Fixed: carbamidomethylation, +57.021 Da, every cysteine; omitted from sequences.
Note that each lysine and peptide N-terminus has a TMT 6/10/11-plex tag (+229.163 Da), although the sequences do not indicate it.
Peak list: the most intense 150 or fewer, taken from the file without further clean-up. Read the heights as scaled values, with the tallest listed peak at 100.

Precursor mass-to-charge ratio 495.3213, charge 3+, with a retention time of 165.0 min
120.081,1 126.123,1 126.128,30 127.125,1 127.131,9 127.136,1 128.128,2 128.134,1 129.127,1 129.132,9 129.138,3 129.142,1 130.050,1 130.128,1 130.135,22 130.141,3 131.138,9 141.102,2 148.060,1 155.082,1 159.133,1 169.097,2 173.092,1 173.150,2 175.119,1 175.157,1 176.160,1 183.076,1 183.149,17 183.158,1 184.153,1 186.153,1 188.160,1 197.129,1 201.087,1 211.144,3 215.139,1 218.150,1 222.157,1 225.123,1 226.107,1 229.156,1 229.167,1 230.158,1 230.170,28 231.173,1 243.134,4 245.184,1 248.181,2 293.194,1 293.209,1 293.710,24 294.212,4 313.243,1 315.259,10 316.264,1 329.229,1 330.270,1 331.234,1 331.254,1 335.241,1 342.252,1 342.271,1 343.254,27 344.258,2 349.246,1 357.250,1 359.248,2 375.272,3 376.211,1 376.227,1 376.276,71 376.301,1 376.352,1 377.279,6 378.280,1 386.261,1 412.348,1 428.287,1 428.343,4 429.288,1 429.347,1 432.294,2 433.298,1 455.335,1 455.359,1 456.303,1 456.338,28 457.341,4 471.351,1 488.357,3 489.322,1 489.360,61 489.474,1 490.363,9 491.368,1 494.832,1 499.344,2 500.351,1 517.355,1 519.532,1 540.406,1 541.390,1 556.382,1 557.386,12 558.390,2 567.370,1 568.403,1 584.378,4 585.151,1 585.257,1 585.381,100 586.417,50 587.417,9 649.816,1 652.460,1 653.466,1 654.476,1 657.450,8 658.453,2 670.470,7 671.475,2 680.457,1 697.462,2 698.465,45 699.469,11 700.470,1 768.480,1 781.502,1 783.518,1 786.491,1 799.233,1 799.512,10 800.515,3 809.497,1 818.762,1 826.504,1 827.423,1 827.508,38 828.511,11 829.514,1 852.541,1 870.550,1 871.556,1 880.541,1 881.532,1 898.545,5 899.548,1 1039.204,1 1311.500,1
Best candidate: LLELEAPLK (0.99)
Modified residues: only the fixed ones | Formula: C64[13C]8H124N12[15N]2O18 | Mass error: -0.4 ppm | Explained intensity: 93% | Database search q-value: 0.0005 | Measured neutral mass: 1482.942 Da
Explained peaks: [(126.123, "reporter ion"), (126.128, "reporter ion"), (127.125, "reporter ion"), (127.131, "reporter ion"), (127.136, "reporter ion"), (128.128, "reporter ion"), (128.134, "reporter ion"), (129.127, "reporter ion"), (129.132, "reporter ion"), (129.138, "reporter ion"), (129.142, "reporter ion"), (130.128, "reporter ion"), (130.135, "reporter ion"), (130.141, "reporter ion"), (131.138, "reporter ion"), (141.102, "internal-AP-CO"), (169.097, "internal-AP"), (173.092, "internal-EA-CO"), (183.076, "internal-EA-H2O"), (183.149, "internal-PL-CO"), (184.153, "internal-PL-CO isotope"), (201.087, "internal-EA"), (211.144, "internal-PL"), (215.139, "internal-LE-CO"), (225.123, "internal-LE-H2O"), (230.170, "intact tag"), (231.173, "intact tag isotope"), (243.134, "internal-LE"), (245.184, "y2^2"), (293.710, "y3^2"), (294.212, "y3^2 isotope"), (315.259, "a1"), (316.264, "a1 isotope"), (329.229, "y4^2"), (343.254, "b1"), (344.258, "b1 isotope"), (359.248, "y1-NH3"), (376.276, "y1"), (377.279, "y1 isotope"), (378.280, "y1 2nd isotope"), (428.343, "a2"), (429.347, "a2 isotope"), (456.338, "b2"), (457.341, "b2 isotope"), (471.351, "y2-H2O"), (489.322, "p-H2O^3"), (489.360, "y2"), (490.363, "y2 isotope"), (491.368, "y2 2nd isotope"), (557.386, "a3"), (558.390, "a3 isotope"), (567.370, "b3-H2O"), (568.403, "y3-H2O"), (585.381, "b3"), (586.417, "y3"), (587.417, "y3 isotope"), (657.450, "y4"), (658.453, "y4 isotope"), (670.470, "a4"), (671.475, "a4 isotope"), (680.457, "b4-H2O"), (698.465, "b4"), (699.469, "b4 isotope"), (700.470, "b4 2nd isotope"), (768.480, "y5-H2O"), (786.491, "y5"), (799.512, "a5"), (800.515, "a5 isotope"), (809.497, "b5-H2O"), (827.508, "b5"), (828.511, "b5 isotope"), (829.514, "b5 2nd isotope"), (870.550, "a6"), (871.556, "a6 isotope"), (880.541, "b6-H2O"), (898.545, "b6"), (899.548, "b6 isotope")]

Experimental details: Source species: Homo sapiens. The sample: material: lung tissue; clinical group: never-smoker lung adenocarcinoma without EGFR or ALK alteration; extract: tryptic peptides, high-pH reversed-phase fraction, global proteome; fraction: 9. The proteins were cleaved with trypsin. MS2 spectra: HCD, acquired on Q Exactive.